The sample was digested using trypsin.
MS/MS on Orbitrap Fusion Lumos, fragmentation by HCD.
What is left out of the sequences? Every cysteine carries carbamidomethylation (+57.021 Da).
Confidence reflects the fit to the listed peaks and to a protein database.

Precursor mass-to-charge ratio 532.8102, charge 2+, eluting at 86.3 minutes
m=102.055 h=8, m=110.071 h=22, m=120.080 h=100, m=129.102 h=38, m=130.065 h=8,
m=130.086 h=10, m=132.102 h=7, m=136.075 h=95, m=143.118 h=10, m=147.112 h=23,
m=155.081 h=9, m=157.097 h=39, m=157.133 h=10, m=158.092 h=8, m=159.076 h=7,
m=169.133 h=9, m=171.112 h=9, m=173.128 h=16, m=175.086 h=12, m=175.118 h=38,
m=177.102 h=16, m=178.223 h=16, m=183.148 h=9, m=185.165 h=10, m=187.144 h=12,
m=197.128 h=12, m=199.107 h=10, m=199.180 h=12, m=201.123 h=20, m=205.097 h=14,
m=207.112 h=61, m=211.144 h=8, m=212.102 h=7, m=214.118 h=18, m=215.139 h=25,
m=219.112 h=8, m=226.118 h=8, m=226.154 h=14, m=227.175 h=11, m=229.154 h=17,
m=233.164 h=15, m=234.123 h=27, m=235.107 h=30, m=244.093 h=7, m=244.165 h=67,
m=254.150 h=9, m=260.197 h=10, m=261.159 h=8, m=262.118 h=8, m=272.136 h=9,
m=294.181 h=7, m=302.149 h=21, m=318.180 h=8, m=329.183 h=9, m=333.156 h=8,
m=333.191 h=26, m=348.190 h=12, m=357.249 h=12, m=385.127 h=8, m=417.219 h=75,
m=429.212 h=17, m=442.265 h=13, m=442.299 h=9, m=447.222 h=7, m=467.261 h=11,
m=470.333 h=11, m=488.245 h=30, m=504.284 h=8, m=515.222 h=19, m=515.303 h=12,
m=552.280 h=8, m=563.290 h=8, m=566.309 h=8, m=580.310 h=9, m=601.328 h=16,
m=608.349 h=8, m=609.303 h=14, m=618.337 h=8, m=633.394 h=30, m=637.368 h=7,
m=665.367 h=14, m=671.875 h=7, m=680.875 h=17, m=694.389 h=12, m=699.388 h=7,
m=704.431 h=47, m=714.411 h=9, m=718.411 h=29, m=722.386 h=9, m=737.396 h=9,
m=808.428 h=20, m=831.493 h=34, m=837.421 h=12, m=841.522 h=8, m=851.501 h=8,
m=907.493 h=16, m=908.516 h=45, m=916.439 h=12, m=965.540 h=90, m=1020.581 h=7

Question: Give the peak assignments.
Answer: 147.112 = y1+ | 244.165 = y2+ | 357.249 = y3+ | 470.333 = y4+ | 633.394 = y5+ | 704.431 = y6+ | 851.501 = y7+ | 908.516 = y8+ | 965.540 = y9+ | 157.097 = b2+ | 214.118 = b3+ | 130.086 = y1-NH3+ | 226.154 = y2-H2O+ | 129.102 = a2+ | 262.118 = int. GGF | 333.156 = int. GGFA | 348.190 = int. AYL | 120.080 = Imm-F | 136.075 = Imm-Y

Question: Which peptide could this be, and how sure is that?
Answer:
#1 VGGFAYLLPK (prob. 99%)

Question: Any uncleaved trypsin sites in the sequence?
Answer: Zero missed sites.

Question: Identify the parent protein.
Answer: ADAMTS-like protein 1 (ADAMTSL1, Q8N6G6), residues 883 to 892.

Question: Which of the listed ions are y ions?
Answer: y1, y2, y3, y4, y5, y6, y7, y8 and y9.

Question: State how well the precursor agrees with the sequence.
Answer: Calculated m/z: 532.8106; error: -0.7 ppm.